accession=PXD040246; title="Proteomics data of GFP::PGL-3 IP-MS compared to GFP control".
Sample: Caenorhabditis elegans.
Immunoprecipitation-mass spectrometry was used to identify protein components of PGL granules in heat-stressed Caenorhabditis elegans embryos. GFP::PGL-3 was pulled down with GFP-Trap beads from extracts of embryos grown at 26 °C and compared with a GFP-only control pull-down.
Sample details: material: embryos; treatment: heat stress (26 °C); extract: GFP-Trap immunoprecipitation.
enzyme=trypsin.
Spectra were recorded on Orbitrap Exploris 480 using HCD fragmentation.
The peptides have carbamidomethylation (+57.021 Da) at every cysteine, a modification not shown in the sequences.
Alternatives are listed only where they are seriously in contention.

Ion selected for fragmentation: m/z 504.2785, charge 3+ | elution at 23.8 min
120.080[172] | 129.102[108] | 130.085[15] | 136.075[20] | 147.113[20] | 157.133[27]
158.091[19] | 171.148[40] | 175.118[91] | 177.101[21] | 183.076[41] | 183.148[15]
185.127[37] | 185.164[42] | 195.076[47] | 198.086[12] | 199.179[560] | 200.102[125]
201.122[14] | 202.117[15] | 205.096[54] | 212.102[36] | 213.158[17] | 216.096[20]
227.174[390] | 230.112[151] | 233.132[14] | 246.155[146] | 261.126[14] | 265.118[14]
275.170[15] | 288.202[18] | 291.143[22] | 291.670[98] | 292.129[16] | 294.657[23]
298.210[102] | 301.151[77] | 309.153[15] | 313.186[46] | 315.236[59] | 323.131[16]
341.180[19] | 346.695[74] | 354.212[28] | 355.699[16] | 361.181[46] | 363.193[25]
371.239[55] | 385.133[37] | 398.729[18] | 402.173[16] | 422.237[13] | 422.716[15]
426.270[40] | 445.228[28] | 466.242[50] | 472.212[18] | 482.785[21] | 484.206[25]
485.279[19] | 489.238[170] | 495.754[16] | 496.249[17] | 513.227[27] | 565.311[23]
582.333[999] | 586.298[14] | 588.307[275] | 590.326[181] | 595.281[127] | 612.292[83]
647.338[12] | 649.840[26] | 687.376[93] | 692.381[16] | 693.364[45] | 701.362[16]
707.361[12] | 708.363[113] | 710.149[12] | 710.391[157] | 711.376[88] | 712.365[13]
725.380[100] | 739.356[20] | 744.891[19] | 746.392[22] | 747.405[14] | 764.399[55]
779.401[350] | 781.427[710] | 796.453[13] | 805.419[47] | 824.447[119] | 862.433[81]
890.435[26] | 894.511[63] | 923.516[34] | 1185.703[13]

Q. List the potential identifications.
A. IVKPN(deam)GDVVVQDAR
Posterior probability: 95%

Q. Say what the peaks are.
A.
175.118: y1 +R
246.155: y2 +A
361.181: y3 +D
489.238: y4 +Q
588.307: y5 +V
294.657: y5++
687.376: y6 +V
649.840: y12++
213.158: b2 +IV
725.380: b7
363.193: b7++
824.447: b8 +V
923.516: b9 +V
158.091: y1-NH3
472.212: y4-NH3
707.361: b7-H2O
185.164: a2
796.453: a8

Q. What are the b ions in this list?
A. b2, b7, b8 and b9.

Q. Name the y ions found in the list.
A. y1, y2, y3, y4, y5, y6 and y12.

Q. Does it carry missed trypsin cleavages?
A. None present.

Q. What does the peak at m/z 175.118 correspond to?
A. Identity of m/z 175.118: y1 - the last residue (R), charge 1+.